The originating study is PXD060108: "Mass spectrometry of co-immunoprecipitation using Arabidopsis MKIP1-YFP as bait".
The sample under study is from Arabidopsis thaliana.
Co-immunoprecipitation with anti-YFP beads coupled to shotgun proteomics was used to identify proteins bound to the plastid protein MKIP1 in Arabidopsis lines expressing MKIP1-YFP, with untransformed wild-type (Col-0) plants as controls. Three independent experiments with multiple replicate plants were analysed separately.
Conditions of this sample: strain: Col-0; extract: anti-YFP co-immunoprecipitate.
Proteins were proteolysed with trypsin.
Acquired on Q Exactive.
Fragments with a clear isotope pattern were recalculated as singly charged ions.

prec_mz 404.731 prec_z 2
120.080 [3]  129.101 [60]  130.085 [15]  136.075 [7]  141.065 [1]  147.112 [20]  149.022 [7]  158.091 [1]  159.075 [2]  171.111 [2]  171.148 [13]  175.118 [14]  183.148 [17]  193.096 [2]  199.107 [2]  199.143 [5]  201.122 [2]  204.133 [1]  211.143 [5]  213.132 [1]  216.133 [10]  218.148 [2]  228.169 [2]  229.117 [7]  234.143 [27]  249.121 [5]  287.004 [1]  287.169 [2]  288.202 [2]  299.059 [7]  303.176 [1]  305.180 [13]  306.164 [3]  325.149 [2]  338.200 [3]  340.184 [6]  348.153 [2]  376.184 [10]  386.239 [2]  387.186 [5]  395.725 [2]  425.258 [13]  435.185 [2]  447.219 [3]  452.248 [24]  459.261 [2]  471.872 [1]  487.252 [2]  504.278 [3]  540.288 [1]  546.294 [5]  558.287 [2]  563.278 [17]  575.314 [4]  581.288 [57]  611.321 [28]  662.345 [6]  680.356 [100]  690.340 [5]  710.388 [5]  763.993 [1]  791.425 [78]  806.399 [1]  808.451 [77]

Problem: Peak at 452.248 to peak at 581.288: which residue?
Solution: Delta = 129.040; match: glutamate (E) (residue mass 129.043).

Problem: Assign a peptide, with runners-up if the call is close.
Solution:
- KVEFASK (prob. 99%)

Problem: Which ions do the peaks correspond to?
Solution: 147.112 y1; 234.143 y2; 305.180 y3; 452.248 y4; 581.288 y5; 680.356 y6; 228.169 b2; 504.278 b4; 575.314 b5; 662.345 b6; 129.101 y1-H2O; 130.085 y1-NH3; 216.133 y2-H2O; 287.169 y3-H2O; 563.278 y5-H2O; 211.143 b2-NH3; 340.184 b3-NH3; 487.252 b4-NH3; 558.287 b5-NH3; 395.725 precursor-H2O 2+; 808.451 precursor; 141.065 int. AS-H2O; 159.075 int. AS; 201.122 int. VE-CO; 229.117 int. VE; 348.153 int. EFA; 376.184 int. VEF; 435.185 int. EFAS; 447.219 int. VEFA; 120.080 imm(F)

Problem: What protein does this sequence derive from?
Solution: Large ribosomal subunit protein eL24y (RPL24B, P38666), residues 130 to 136; it is shared, with other genes numbering 2.